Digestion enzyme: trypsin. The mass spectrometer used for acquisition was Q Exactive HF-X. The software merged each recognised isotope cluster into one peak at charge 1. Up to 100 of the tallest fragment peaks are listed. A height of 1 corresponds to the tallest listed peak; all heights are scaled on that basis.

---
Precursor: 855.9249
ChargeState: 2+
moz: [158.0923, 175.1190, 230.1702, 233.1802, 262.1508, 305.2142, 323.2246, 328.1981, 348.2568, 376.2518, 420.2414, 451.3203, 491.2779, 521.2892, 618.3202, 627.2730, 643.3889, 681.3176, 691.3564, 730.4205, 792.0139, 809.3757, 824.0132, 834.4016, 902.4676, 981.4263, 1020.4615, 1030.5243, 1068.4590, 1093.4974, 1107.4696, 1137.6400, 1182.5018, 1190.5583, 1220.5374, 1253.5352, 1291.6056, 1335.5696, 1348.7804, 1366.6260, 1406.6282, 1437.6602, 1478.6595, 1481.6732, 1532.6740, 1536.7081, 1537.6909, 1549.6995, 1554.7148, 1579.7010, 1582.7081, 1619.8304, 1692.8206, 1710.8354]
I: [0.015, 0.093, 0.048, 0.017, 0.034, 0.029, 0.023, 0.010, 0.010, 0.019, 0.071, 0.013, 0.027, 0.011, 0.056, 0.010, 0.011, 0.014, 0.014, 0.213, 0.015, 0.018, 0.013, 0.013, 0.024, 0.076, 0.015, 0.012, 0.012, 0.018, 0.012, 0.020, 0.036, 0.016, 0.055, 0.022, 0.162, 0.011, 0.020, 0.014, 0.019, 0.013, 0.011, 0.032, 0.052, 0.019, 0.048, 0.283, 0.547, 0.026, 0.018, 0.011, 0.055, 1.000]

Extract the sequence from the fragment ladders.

Converting the precursor at m/z 855.9249 (2+) to neutral mass gives 1709.835 Da.

y-ion ladder, read starting at the C-terminus, from H2O plus a proton (19.018):
y1 175.1190: +156.1012 = R
y? 643.3889: +468.2699 = residues not identified by this step
y? 730.4205: +87.0316 = S
y? 902.4676: +172.0471 = possibly D + G
y? 1030.5243: +128.0567 = Q
y? 1190.5583: +160.0340 = C(+57.02)
y? 1291.6056: +101.0473 = T
How far from the last y ion to MH+? 419.24 = D with the terminal +304.21

b series, reading in from the N-terminus, initial value a proton (1.007):
b1 420.2414: +419.2341 = D with the terminal +304.21
b2 521.2892: +101.0478 = T
b3 681.3176: +160.0284 = C(+57.02)
b4 809.3757: +128.0581 = Q
b6 981.4263: +172.0506 = possibly D + G
b7 1068.4590: +87.0327 = S
b? 1182.5018: +114.0428 = a mass that would fit N, or G + G
b? 1253.5352: +71.0334 = A
b? 1366.6260: +113.0908 = L/I
b? 1437.6602: +71.0342 = A
Whole peptide (MH+, less water) minus the last b ion: 255.17 = possibly R + V

Given the precursor mass, the b ion at 1437.6602 and the y ion at 175.1190 break bonds that are 99.07 apart: V

The steps fix (+304.21)-DTC(+57.02)Q[gap 172.0506]S[gap 114.0428]ALAVR, where a mass stands for residues that they leave open. Leu and Ile weigh the same, so both are written L.

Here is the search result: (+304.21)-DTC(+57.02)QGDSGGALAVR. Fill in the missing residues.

GD accounts for the 172.0506 gap (calc. 172.048).
GG accounts for the 114.0428 gap (calc. 114.043).
Whole peptide: calculated 1709.833 Da, measured 1709.835.

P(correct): 99%
Peak assignments: 175.12 y1, 643.39 y7, 730.42 y8, 902.47 y10, 1030.52 y11, 1190.56 y12, 1291.61 y13, 420.24 b1, 521.29 b2, 681.32 b3, 809.38 b4, 981.43 b6, 1068.46 b7, 1182.50 b9, 1253.54 b10, 1366.63 b11, 1437.66 b12, 158.09 y1-NH3, 328.20 y3-NH3, 1107.47 b8-H2O, 1710.84 parent, 305.21 tag ion